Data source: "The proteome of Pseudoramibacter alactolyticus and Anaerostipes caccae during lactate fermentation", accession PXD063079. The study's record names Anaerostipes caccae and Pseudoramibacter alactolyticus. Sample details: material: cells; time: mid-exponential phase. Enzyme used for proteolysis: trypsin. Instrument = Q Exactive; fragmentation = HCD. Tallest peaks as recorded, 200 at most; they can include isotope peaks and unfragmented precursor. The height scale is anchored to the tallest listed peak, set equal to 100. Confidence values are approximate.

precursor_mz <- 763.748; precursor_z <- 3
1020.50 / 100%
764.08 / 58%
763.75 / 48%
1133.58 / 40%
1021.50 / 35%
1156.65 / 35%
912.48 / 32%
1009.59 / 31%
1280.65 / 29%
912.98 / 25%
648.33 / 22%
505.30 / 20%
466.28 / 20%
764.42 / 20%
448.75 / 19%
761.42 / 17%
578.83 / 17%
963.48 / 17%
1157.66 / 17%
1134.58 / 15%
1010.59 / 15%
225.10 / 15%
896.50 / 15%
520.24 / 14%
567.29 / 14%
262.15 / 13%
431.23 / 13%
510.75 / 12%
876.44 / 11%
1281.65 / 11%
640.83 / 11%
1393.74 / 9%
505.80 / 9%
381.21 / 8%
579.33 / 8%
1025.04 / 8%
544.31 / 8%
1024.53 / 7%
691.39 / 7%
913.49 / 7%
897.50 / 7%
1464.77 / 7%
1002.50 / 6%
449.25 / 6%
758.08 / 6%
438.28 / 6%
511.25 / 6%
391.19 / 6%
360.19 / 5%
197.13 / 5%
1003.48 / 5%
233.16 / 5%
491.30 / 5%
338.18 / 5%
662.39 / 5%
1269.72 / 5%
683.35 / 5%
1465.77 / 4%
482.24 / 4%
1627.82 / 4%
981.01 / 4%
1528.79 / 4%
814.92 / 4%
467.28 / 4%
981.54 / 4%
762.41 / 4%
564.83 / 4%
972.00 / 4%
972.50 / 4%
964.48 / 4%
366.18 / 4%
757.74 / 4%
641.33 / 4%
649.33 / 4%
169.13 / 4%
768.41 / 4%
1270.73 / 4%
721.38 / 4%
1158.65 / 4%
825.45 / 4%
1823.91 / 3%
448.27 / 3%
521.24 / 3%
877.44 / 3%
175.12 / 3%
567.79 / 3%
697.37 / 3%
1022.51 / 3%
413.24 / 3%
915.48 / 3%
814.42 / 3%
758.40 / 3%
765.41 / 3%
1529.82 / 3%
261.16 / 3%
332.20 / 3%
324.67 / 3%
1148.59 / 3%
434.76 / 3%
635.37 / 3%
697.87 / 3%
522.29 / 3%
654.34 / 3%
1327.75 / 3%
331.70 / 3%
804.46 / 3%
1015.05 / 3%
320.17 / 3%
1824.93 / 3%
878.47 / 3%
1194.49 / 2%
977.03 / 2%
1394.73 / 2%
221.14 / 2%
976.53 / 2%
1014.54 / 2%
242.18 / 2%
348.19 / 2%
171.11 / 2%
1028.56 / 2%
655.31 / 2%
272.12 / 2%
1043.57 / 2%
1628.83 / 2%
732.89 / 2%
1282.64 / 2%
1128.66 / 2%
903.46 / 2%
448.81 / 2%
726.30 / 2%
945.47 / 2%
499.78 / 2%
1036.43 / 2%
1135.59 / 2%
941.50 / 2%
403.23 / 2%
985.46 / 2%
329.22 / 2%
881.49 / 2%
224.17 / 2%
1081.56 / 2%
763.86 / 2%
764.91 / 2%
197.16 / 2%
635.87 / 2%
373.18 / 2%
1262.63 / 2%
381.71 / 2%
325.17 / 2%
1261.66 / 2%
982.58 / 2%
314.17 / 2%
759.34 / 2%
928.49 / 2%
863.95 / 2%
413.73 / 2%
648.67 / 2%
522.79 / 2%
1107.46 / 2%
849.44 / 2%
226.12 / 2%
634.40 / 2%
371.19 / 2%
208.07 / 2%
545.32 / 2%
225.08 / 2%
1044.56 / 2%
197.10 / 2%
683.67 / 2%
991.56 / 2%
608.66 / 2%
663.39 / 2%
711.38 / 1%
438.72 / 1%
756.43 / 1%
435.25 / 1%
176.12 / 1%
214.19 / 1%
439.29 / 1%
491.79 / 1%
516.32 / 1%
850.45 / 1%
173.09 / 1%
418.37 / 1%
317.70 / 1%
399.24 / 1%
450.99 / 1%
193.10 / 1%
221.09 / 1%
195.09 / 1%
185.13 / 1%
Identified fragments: [(175.12, "y1"), (262.15, "y2"), (391.19, "y3"), (520.24, "y4"), (648.33, "y5"), (324.67, "y5++"), (761.42, "y6"), (381.21, "y6++"), (876.44, "y7"), (438.72, "y7++"), (963.48, "y8"), (482.24, "y8++"), (1020.50, "y9"), (510.75, "y9++"), (1133.58, "y10"), (567.29, "y10++"), (1280.65, "y11"), (640.83, "y11++"), (1393.74, "y12"), (697.37, "y12++"), (1464.77, "y13"), (732.89, "y13++"), (1627.82, "y14"), (814.42, "y14++"), (863.95, "y15++"), (912.48, "y16++"), (981.01, "y17++"), (654.34, "y17+++"), (1024.53, "y18++"), (683.35, "y18+++"), (242.18, "b2"), (329.22, "b3"), (466.28, "b4"), (662.39, "b6"), (331.70, "b6++"), (825.45, "b7"), (413.24, "b7++"), (896.50, "b8"), (448.75, "b8++"), (1009.59, "b9"), (505.30, "b9++"), (1156.65, "b10"), (578.83, "b10++"), (1269.72, "b11"), (635.37, "b11++"), (1014.54, "b18++"), (945.47, "y8-H2O"), (1002.50, "y9-H2O"), (1003.48, "y9-NH3"), (1262.63, "y11-H2O"), (972.00, "y17-H2O++"), (224.17, "b2-H2O"), (448.27, "b4-H2O"), (941.50, "b17-NH3++"), (214.19, "a2"), (438.28, "a4"), (634.40, "a6"), (1128.66, "a10"), (757.74, "prec-H2O+++"), (763.75, "prec+++"), (169.13, "int(PV-CO)"), (171.11, "int(IG)"), (185.13, "int(AL)"), (197.10, "int(SH-CO)"), (197.13, "int(PV)"), (225.10, "int(SH)"), (233.16, "int(LF-CO)"), (261.16, "int(LF)"), (320.17, "int(ISH-H2O)"), (332.20, "int(ALF)"), (338.18, "int(ISH)"), (348.19, "int(YAL)"), (360.19, "int(PVY)"), (373.18, "int(IGSD)"), (431.23, "int(PVYA)"), (544.31, "int(PVYAL)"), (691.39, "int(PVYALF)"), (325.17, "y5++ isotope"), (381.71, "y6++ isotope"), (413.73, "b7++ isotope"), (439.29, "a4 isotope"), (449.25, "b8++ isotope"), (467.28, "b4 isotope"), (505.80, "b9++ isotope"), (511.25, "y9++ isotope"), (521.24, "y4 isotope"), (545.32, "int(PVYAL) isotope"), (567.79, "y10++ isotope"), (579.33, "b10++ isotope"), (635.87, "b11++ isotope"), (641.33, "y11++ isotope"), (697.87, "y12++ isotope"), (762.41, "y6 isotope"), (764.08, "prec+++ isotope"), (764.42, "prec+++ 2nd isotope"), (814.92, "y14++ isotope"), (877.44, "y7 isotope"), (897.50, "b8 isotope"), (912.98, "y16++ isotope"), (913.49, "y16++ 2nd isotope"), (964.48, "y8 isotope"), (972.50, "y17-H2O++ isotope"), (1010.59, "b9 isotope"), (1015.05, "b18++ isotope"), (1021.50, "y9 isotope"), (1022.51, "y9 2nd isotope"), (1025.04, "y18++ isotope"), (1134.58, "y10 isotope"), (1157.66, "b10 isotope"), (1158.65, "b10 2nd isotope"), (1270.73, "b11 isotope"), (1281.65, "y11 isotope"), (1282.64, "y11 2nd isotope"), (1394.73, "y12 isotope"), (1465.77, "y13 isotope"), (1628.83, "y14 isotope")]
ID: KISHPVYALFIGSDIKEESR
Est. probability: 99%
Other contenders: none in contention
Mods: none; Elemental formula: C104H165N27O31; Monoisotopic mass: 2288.2165 Da; Intensity explained: 87%; Backbone bonds with an ion: 18 of 19; Protein's organism: Anaerostipes caccae